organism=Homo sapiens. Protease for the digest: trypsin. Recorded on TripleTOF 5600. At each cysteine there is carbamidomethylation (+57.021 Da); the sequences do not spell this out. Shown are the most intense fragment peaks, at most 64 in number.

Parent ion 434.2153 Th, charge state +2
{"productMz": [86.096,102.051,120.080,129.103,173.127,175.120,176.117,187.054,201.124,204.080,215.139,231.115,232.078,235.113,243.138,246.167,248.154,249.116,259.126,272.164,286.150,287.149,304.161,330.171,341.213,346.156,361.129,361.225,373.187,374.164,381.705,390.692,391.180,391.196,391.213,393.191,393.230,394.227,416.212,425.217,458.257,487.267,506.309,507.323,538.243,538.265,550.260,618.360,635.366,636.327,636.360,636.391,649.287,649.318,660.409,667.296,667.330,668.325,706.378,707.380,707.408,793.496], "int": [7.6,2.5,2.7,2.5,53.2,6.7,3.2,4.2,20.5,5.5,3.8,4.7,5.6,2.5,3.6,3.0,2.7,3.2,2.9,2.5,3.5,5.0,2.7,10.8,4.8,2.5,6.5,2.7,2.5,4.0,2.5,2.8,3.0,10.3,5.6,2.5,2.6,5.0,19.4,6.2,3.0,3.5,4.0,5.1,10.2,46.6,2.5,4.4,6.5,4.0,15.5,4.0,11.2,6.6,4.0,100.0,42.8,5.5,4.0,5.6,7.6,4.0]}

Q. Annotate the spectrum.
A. 175.120 y1, 304.161 y2, 391.196 y3, 538.265 y4, 667.296 y5, 390.692 y6²⁺, 201.124 b2, 330.171 b3, 286.150 y2-H2O, 373.187 y3-H2O, 374.164 y3-NH3, 649.287 y5-H2O, 173.127 a2, 425.217 p-H2O²⁺, 86.096 imm L/I, 120.080 imm F

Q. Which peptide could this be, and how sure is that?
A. SLEFSER
How sure: 99%
Lower-ranked matches: n/a

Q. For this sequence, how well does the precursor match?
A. The theoretical m/z is 434.2140, which gives an error of +3.1 ppm.

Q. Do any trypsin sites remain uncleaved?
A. None present.

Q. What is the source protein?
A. cAMP-dependent protein kinase type II-beta regulatory subunit (PRKAR2B, P31323), residues 279 to 285.

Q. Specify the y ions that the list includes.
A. y1, y2, y3, y4, y5 and y6.